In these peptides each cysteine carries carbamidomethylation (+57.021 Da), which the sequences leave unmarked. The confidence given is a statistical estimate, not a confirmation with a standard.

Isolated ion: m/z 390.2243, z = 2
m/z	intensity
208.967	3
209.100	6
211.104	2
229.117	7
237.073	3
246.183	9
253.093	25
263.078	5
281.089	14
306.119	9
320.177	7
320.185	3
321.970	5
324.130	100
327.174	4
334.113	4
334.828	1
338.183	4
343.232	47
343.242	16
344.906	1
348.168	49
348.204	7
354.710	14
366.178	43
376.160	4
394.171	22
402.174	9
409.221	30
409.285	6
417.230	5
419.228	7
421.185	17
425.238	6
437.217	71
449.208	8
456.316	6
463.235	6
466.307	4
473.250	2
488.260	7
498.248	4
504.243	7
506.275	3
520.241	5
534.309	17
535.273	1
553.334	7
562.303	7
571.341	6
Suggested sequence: AHDIPVK (confidence 0.99)
Mods: none
Formula: C35H58N10O10
Calculated monoisotopic mass: 778.4337 Da
Explained intensity: 59%
Bond coverage: 5 of 6
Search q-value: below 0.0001
Protein: Imidazolonepropionase (hutI, Q579E7)
Protein's organism: Brucella abortus
Neutral mass: 778.434 Da
Stretches of unproven order: V6-K7
Peak identities:
  246.183 y2
  343.232 y3
  456.316 y4
  571.341 y5
  354.710 y6(2+)
  209.100 b2
  324.130 b3
  437.217 b4
  553.334 y5-H2O
  306.119 b3-H2O
  409.221 a4
  229.117 internal DI
  253.093 internal HD
  366.178 internal HDI
  425.238 internal DIPV

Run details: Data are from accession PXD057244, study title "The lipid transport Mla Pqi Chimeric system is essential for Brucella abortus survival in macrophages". The sample was prepared from Brucella abortus. Sample conditions: material: cell lysate; extract: Strep-tag affinity pull-down of MpcA (MagStrep XT beads). For digestion, trypsin was used. The measurements were made on timsTOF Pro.